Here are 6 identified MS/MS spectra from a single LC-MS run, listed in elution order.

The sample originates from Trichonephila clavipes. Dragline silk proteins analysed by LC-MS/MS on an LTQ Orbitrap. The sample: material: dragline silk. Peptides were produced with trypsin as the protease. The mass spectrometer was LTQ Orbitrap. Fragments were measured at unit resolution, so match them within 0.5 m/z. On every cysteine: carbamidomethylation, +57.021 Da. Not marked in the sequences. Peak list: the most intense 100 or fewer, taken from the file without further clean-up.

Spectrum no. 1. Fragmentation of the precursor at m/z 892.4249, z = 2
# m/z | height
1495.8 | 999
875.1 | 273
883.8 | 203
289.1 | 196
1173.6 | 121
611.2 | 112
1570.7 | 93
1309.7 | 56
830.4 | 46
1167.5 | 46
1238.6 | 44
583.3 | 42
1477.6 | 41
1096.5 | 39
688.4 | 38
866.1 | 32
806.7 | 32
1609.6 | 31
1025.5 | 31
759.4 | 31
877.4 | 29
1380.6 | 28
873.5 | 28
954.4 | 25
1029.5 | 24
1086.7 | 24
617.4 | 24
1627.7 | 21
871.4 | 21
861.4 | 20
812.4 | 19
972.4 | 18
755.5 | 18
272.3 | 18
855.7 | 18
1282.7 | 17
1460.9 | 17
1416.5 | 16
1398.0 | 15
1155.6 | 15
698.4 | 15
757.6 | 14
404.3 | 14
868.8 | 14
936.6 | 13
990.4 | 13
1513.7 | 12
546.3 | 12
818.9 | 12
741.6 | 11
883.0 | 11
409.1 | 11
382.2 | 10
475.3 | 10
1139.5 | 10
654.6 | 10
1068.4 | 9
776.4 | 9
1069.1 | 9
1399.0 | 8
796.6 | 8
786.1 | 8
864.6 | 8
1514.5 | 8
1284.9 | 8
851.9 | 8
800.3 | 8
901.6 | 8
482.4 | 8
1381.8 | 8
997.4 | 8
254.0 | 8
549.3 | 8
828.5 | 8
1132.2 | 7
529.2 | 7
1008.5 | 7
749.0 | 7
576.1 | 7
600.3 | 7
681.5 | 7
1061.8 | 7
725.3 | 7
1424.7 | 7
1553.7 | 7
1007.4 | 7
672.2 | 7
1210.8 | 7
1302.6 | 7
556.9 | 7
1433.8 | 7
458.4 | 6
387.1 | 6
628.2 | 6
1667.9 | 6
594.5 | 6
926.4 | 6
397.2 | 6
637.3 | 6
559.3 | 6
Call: GRGPGGESGGAAAAAAAADGGR
Conf.: very strong
Precursor mass error: -0.3 ppm
Share of listed intensity explained: 66%
Fragment annotation:
289.1,y3
617.4,y7
688.4,y8
759.4,y9
830.4,y10
1029.5,y13
1086.7,y14
1173.6,y15
1570.7,y20
611.2,b7
1025.5,b13
1096.5,b14
1167.5,b15
1238.6,b16
1309.7,b17
1380.6,b18
1495.8,b19
1609.6,b21
1477.6,b19-H2O
583.3,a7
883.8,prec-H2O²⁺

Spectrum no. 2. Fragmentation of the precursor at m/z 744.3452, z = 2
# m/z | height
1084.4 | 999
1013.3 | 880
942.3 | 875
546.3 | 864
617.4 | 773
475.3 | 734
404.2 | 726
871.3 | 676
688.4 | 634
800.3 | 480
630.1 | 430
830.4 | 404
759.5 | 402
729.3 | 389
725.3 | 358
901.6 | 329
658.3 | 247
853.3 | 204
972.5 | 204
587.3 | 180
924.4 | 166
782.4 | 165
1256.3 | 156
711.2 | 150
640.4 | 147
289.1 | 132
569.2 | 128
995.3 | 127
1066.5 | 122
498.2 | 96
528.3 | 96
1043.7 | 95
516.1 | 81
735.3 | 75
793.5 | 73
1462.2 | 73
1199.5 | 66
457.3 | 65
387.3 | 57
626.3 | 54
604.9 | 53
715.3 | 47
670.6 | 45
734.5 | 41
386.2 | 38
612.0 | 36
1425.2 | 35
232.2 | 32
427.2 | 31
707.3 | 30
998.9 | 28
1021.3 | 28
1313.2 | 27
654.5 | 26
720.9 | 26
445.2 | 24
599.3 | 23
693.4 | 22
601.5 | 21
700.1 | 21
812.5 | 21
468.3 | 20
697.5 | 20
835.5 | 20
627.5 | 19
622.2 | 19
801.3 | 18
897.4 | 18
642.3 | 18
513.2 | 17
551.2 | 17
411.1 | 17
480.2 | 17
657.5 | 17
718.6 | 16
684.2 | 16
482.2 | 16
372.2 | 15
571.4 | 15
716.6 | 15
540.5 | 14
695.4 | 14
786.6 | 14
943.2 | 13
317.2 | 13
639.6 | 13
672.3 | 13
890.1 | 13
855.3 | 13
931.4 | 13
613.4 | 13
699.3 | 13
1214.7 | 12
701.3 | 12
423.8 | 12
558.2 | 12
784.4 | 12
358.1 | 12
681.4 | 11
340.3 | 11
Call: GGDSGAAAAAAAAAADGGR
Conf.: very strong
Precursor mass error: -0.1 ppm
Share of listed intensity explained: 89%
Fragment annotation:
232.2,y2
289.1,y3
404.2,y4
475.3,y5
546.3,y6
617.4,y7
688.4,y8
759.5,y9
830.4,y10
901.6,y11
972.5,y12
1043.7,y13
630.1,y16²⁺
445.2,b6
516.1,b7
587.3,b8
658.3,b9
729.3,b10
800.3,b11
871.3,b12
942.3,b13
1013.3,b14
1084.4,b15
1199.5,b16
1256.3,b17
386.2,y4-H2O
387.3,y4-NH3
457.3,y5-H2O
528.3,y6-H2O
599.3,y7-H2O
812.5,y10-H2O
427.2,b6-H2O
498.2,b7-H2O
569.2,b8-H2O
640.4,b9-H2O
711.2,b10-H2O
782.4,b11-H2O
853.3,b12-H2O
924.4,b13-H2O
995.3,b14-H2O
1066.5,b15-H2O
735.3,prec-H2O²⁺
801.3,b11+i
943.2,b13+i

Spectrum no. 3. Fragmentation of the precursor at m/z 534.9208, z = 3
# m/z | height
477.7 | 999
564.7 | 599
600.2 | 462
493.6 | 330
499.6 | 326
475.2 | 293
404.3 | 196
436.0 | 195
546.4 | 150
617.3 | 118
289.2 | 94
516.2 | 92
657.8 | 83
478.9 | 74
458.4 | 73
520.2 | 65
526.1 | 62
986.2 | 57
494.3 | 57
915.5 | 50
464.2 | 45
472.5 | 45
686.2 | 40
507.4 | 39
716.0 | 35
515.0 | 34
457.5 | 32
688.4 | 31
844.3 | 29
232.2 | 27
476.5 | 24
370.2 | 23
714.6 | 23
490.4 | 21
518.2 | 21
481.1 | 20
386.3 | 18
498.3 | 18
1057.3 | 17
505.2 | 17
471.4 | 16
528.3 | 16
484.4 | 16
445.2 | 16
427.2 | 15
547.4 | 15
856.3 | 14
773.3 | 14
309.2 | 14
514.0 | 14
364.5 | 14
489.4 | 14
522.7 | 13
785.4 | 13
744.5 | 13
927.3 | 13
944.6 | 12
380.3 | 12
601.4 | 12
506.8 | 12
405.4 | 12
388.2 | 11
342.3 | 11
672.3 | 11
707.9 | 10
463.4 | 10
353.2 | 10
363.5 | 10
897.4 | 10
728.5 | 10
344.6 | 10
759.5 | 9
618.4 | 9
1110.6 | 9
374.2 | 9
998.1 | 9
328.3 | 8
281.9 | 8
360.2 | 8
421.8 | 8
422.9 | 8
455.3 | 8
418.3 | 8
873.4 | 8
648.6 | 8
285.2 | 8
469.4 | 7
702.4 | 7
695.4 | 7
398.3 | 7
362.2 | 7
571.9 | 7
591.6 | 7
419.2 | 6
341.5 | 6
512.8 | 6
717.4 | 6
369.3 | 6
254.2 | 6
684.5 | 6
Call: LGGGGDSSAAAAAAAADGGR
Conf.: very strong
Precursor mass error: +0.7 ppm
Share of listed intensity explained: 67%
Fragment annotation:
232.2,y2
289.2,y3
404.3,y4
475.2,y5
546.4,y6
617.3,y7
844.3,b11
915.5,b12
458.4,b12²⁺
493.6,b13²⁺
564.7,b15²⁺
600.2,b16²⁺
657.8,b17²⁺
477.7,y12-H2O²⁺
520.2,b14-H2O²⁺
516.2,a7
405.4,y4+i
547.4,y6+i
618.4,y7+i

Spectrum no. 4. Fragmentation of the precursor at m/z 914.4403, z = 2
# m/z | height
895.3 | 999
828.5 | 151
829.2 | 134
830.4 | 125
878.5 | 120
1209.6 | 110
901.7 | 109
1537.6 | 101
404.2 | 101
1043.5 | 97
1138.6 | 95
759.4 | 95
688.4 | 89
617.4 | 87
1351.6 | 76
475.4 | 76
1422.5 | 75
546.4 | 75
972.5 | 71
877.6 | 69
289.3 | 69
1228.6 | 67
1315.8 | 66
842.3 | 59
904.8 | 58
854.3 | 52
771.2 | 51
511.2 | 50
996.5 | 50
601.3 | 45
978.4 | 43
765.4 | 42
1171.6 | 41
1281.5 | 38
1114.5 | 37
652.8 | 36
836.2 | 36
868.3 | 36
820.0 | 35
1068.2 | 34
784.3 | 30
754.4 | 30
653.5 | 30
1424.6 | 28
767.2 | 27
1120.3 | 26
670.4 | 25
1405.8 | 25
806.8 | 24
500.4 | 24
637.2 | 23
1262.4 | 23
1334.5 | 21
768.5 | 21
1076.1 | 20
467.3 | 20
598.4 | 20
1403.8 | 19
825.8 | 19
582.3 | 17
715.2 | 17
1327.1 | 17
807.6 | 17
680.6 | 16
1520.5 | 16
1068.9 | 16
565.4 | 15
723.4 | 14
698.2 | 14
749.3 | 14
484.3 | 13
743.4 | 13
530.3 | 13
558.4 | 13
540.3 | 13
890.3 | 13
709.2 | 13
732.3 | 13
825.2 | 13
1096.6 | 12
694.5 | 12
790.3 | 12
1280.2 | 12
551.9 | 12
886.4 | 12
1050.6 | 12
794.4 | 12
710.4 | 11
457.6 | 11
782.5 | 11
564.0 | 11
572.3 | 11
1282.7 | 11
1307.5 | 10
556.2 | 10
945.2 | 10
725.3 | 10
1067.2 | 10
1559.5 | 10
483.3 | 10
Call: GRGPGGESSAAAAAAAAADGGR
Conf.: very strong
Precursor mass error: +2.2 ppm
Share of listed intensity explained: 22%
Fragment annotation:
289.3,y3
404.2,y4
475.4,y5
546.4,y6
617.4,y7
688.4,y8
759.4,y9
901.7,y11
972.5,y12
1043.5,y13
1424.6,b18
768.5,b9-NH3
828.5,a10

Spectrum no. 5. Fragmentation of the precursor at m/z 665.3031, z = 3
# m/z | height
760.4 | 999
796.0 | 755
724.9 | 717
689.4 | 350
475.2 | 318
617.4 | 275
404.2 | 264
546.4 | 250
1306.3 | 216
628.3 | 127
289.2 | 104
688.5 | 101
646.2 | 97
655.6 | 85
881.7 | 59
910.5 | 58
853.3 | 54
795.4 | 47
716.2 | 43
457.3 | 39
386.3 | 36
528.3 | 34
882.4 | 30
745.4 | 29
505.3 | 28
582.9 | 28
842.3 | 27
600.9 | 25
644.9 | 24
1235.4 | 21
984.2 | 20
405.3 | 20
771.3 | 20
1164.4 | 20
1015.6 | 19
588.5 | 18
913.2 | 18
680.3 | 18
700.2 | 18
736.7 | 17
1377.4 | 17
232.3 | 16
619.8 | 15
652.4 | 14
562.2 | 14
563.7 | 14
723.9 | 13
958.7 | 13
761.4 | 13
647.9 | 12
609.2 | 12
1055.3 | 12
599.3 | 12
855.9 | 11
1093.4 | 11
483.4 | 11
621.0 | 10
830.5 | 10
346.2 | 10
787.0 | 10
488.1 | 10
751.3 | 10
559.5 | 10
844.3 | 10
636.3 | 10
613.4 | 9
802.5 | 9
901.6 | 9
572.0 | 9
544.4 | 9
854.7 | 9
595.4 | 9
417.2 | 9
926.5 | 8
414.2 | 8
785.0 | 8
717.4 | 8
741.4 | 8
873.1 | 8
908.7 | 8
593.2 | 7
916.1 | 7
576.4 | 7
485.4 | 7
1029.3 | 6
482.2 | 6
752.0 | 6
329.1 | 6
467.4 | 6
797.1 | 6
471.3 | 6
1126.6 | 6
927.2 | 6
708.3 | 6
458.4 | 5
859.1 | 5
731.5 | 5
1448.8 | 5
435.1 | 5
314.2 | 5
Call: GGYGGLGGGGDSSAAAAAAAADGGR
Conf.: very strong
Precursor mass error: -0.5 ppm
Share of listed intensity explained: 79%
Fragment annotation:
289.2,y3
404.2,y4
475.2,y5
546.4,y6
617.4,y7
745.4,y19²⁺
505.3,b6
582.9,b15²⁺
1235.4,b16
1306.3,b17
689.4,b18²⁺
724.9,b19²⁺
760.4,b20²⁺
796.0,b21²⁺
853.3,b22²⁺
910.5,b24²⁺
386.3,y4-H2O
457.3,y5-H2O
528.3,y6-H2O
644.9,b17-H2O²⁺
688.5,y8 or y17²⁺
405.3,y4+i
458.4,y5-H2O+i

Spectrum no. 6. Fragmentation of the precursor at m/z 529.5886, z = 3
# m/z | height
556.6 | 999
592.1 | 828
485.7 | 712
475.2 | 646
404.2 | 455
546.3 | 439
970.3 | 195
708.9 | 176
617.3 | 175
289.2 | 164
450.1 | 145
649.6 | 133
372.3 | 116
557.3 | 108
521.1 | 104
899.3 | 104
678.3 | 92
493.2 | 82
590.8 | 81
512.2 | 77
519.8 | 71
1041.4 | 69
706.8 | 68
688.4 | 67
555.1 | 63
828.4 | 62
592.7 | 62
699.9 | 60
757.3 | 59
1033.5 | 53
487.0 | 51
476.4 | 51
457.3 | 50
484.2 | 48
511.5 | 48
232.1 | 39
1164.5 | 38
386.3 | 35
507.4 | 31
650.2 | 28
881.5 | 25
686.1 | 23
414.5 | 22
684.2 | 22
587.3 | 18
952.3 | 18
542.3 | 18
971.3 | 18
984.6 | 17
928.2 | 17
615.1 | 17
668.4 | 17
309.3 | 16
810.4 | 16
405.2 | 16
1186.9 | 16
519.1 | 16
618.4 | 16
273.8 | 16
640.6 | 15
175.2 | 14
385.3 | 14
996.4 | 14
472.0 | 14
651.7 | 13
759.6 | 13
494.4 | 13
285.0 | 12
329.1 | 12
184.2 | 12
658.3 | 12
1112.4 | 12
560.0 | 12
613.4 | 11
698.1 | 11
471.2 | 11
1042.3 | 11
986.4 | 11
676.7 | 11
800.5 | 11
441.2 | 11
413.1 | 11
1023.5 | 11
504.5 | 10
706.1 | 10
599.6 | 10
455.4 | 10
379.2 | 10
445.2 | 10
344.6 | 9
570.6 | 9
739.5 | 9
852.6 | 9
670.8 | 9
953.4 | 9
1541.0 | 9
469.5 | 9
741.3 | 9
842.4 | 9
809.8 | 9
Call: GLGGDSGAAAAAAAAADGGR
Conf.: very strong
Precursor mass error: -0.3 ppm
Share of listed intensity explained: 81%
Fragment annotation:
232.1,y2
289.2,y3
404.2,y4
475.2,y5
546.3,y6
617.3,y7
688.4,y8
708.9,y18²⁺
757.3,b10
828.4,b11
899.3,b12
450.1,b12²⁺
970.3,b13
485.7,b13²⁺
1041.4,b14
521.1,b14²⁺
556.6,b15²⁺
592.1,b16²⁺
649.6,b17²⁺
678.3,b18²⁺
706.8,b19²⁺
386.3,y4-H2O
457.3,y5-H2O
699.9,y18-H2O²⁺
881.5,b12-H2O
512.2,b14-H2O²⁺
372.3,a5
405.2,y4+i
476.4,y5+i
618.4,y7+i
971.3,b13+i
1042.3,b14+i